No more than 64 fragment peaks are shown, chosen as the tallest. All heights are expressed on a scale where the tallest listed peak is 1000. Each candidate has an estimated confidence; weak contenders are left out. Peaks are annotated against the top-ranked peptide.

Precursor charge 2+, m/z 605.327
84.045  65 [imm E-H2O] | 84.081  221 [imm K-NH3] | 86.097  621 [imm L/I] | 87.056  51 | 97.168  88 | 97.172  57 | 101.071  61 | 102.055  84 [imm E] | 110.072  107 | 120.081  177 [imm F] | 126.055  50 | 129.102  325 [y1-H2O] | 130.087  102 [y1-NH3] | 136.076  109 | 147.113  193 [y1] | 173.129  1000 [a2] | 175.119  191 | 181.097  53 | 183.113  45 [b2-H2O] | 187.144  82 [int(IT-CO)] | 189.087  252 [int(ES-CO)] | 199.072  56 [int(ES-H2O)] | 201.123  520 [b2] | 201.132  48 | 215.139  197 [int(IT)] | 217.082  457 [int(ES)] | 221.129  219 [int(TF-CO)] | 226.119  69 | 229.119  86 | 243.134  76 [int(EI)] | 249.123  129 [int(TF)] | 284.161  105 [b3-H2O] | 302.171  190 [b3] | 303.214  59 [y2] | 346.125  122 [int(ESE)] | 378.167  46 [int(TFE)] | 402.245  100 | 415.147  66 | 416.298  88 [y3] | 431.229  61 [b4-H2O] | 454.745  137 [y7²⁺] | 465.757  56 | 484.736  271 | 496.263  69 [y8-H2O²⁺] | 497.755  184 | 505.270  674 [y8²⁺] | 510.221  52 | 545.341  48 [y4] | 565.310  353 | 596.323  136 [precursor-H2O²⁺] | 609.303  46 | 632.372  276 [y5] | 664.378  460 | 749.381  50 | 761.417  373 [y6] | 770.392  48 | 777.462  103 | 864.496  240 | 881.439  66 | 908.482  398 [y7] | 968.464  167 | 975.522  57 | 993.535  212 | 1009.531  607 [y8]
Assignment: SITFESEIRK
Probability correct: 0.99
PTMs: none
Bonds covered: 8 of 9
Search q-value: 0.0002
Species: Drosophila melanogaster
Observed mass: 1208.639 Da
Stretches of unproven order: S1-I2

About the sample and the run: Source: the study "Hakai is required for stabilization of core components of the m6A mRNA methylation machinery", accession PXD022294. The sample under study is from Drosophila melanogaster. Sample conditions: strain: S2R+; material: cells; genotype: control knockdown (lacZ dsRNA). Protein digestion was performed with trypsin. Spectra from Q Exactive Plus, fragmentation method HCD.